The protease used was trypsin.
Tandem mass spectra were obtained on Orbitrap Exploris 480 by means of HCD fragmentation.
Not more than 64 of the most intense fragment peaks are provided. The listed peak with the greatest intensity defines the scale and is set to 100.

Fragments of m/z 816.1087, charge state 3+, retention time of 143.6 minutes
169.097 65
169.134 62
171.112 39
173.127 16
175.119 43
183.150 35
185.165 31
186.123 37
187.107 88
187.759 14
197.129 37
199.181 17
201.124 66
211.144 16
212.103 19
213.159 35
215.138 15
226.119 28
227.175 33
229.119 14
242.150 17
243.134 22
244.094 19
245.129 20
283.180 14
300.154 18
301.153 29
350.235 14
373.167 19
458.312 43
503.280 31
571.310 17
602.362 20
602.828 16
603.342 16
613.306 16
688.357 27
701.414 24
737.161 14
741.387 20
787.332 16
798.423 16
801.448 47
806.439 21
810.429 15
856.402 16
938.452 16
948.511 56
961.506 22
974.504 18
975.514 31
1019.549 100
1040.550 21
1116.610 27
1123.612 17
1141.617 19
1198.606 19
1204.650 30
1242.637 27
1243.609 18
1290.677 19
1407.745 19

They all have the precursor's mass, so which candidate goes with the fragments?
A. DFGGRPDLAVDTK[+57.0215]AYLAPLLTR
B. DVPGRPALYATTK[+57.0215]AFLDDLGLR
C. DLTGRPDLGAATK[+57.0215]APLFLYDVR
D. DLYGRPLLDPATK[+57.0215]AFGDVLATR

B: DVPGRPALYATTK[+57.0215]AFLDDLGLR.

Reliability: high, 90%
Labelled peaks: y1 175.119, a2 187.107, y4 458.312, b11^2 571.310, y10^2 602.828, b12-NH3^2 613.306, y6 688.357, b14-NH3^2 741.387, y7 801.448, b8 806.439, prec-NH3^3 810.429, y8 948.511, y17^2 961.506, y9 1019.549, b10 1040.550, y20^2 1116.610, b11 1141.617, y10 1204.650, b12 1242.637